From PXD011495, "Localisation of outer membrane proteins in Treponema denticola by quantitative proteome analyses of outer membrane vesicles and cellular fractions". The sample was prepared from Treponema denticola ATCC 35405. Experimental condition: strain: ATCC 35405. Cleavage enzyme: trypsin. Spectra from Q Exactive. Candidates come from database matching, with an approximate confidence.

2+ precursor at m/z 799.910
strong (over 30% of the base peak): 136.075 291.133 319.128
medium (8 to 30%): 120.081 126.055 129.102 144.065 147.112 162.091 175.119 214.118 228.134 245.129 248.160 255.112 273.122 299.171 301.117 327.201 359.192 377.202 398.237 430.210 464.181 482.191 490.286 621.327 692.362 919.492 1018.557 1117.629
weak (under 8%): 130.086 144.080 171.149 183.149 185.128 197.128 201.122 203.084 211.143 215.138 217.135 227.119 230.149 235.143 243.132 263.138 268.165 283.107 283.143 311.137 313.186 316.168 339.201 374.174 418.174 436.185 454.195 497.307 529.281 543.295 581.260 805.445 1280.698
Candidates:
1. (+42.01)-EFYVVNLAMLETK | fairly confident, 85%
Modified residues: acetylation on the N-terminus
Chemical formula: C74H115N15O22S
Backbone bonds with an ion: 11 of 12
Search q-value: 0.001
Source protein: Large ribosomal subunit protein uL15 (rplO, Q73PL3)
Position in protein: 74-86
Fragment assignments:
147.112 → y1
248.160 → y2
377.202 → y3
490.286 → y4
621.327 → y5
692.362 → y6
805.445 → y7
919.492 → y8
1018.557 → y9
1117.629 → y10
1280.698 → y11
319.128 → b2
482.191 → b3
581.260 → b4
129.102 → y1-H2O
130.086 → y1-NH3
230.149 → y2-H2O
359.192 → y3-H2O
301.117 → b2-H2O
464.181 → b3-H2O
144.065 → a1
291.133 → a2
454.195 → a3
185.128 → internal LA
203.084 → internal AM
214.118 → internal VN
215.138 → internal LE-CO
217.135 → internal ML-CO
228.134 → internal NL
235.143 → internal YV-CO
243.132 → internal LE
245.129 → internal ML
263.138 → internal YV
283.143 → internal FY-CO
299.171 → internal NLA
311.137 → internal FY
313.186 → internal VVN
316.168 → internal LAM
327.201 → internal VNL
374.174 → internal MLE
398.237 → internal VNLA
430.210 → internal NLAM
120.081 → imm(F)
136.075 → imm(Y)